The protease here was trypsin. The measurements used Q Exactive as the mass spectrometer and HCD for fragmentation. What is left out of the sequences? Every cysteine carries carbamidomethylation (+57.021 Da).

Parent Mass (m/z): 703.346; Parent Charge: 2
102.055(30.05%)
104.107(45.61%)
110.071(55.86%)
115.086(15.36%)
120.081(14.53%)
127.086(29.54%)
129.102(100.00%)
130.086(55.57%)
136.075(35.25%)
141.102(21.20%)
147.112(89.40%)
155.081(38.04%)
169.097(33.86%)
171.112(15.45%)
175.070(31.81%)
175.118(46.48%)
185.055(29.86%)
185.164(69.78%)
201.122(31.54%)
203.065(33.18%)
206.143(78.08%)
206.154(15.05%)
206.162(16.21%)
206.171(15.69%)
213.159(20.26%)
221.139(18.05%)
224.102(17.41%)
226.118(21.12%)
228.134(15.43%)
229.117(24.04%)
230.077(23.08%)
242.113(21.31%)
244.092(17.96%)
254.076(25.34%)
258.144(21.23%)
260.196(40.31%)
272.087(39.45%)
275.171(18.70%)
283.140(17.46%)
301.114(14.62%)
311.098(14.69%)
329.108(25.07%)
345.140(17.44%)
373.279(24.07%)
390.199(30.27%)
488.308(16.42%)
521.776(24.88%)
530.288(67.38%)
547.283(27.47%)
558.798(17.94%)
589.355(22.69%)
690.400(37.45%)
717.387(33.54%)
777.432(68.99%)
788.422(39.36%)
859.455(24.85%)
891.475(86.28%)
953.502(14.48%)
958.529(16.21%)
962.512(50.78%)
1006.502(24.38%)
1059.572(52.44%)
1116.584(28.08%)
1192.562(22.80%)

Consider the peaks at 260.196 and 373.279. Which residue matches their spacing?
gap=113.083; residue=leucine or isoleucine (L/I); residue mass=113.084

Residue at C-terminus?
K, lysine.

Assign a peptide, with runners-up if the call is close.
  DSSGPANSTTDLLK [0.99]

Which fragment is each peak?
127.09  internal-GP-28
129.10  y1-18
130.09  y1-17
141.10  internal-PA-28
147.11  y1
155.08  internal-GP
169.10  internal-PA
175.07  a2
185.06  b2-18
201.12  internal-DL-28
203.07  b2
224.10  internal-SGP-18
226.12  internal-GPA
229.12  internal-DL
242.11  internal-SGP
260.20  y2
272.09  b3-18
283.14  internal-PAN
329.11  b4-18
373.28  y3
488.31  y4
521.78  y10-17^2
530.29  y10^2
558.80  y11^2
589.36  y5
690.40  y6
777.43  y7
891.48  y8
962.51  y9
1059.57  y10
1116.58  y11

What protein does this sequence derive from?
Tensin-1 (Tns1, E9Q0S6), residues 1734 to 1747.